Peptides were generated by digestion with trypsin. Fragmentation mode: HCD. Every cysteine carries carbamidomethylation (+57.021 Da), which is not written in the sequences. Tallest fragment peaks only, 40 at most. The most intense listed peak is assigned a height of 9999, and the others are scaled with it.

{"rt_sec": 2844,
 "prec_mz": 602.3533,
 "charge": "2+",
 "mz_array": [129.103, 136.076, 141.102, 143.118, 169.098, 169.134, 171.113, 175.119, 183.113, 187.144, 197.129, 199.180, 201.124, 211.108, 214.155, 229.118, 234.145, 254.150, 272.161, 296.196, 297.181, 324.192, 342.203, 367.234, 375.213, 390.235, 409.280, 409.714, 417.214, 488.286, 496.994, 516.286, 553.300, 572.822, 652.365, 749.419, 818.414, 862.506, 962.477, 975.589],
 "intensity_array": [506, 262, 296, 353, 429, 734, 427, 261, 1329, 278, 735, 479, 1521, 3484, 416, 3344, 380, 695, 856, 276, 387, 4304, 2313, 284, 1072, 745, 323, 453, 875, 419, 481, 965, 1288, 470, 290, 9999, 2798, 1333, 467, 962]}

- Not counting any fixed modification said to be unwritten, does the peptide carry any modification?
  Yes, it has acetylation on the N-terminus.

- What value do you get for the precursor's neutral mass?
  1202.692 Da = 2 × (m/z − 1.00728).

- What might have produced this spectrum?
  [Acetyl]-SVLIPVYGVSK (99%)

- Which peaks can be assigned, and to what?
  {"234.145": "y2", "390.235": "y4", "553.300": "y5", "652.365": "y6", "749.419": "y7", "375.213": "y7++", "862.506": "y8", "975.589": "y9", "229.118": "b2", "342.203": "b3", "129.103": "y1-H2O", "211.108": "b2-H2O", "324.192": "b3-H2O", "201.124": "a2", "169.134": "internal PV-CO", "197.129": "internal PV", "417.214": "internal PVYG", "516.286": "internal PVYGV", "136.076": "imm(Y)"}

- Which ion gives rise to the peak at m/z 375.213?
  The peak at m/z 375.213 comes from y7++, that is, the last 7 residues (PVYGVSK), charge 2+.

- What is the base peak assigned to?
  m/z: 749.419 | Ion: y7 | Description: the last 7 residues (PVYGVSK), charge 1+

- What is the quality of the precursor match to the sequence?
  Calculated m/z: 602.3528; error: +0.8 ppm.

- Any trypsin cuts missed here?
  None present.